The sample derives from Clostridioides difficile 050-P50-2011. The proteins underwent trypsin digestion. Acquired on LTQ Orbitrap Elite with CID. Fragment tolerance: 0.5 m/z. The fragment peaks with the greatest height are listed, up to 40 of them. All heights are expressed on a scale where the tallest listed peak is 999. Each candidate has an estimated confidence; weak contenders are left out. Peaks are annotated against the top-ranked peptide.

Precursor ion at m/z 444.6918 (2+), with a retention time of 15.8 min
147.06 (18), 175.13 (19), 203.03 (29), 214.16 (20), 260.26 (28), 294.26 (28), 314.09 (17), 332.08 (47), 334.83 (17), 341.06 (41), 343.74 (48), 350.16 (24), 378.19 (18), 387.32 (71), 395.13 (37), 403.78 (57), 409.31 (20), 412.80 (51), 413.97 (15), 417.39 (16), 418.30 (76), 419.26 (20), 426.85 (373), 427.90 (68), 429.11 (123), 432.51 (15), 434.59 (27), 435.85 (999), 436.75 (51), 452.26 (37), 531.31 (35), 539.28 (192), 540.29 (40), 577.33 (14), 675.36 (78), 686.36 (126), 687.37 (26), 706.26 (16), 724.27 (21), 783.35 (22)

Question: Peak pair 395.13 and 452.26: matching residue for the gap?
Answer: The peaks are 57.13 apart, matching glycine (G) with residue mass 57.02.

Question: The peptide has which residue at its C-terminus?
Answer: It is lysine (K).

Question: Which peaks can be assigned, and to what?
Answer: 294.26 [y2 +FK]; 395.13 [y3 +T]; 452.26 [y4 +G]; 539.28 [y5 +S]; 686.36 [y6 +M(ox)]; 343.74 [y6++]; 387.32 [y7++ +S]; 203.03 [b2 +DS]; 350.16 [b3 +M(ox)]; 332.08 [b3-H2O]; 724.27 [b7-H2O]; 435.85 [precursor-H2O++]; 540.29 [y5 13C]; 687.37 [y6 13C]

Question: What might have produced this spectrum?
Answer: DSM(ox)SGTFK (confidence 99%)

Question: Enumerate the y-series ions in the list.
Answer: y2, y3, y4, y5, y6 and y7.

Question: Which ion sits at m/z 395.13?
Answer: That's y3 at m/z 395.13, in other words the last 3 residues (TFK), charge 1+.

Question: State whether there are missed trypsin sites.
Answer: No, none.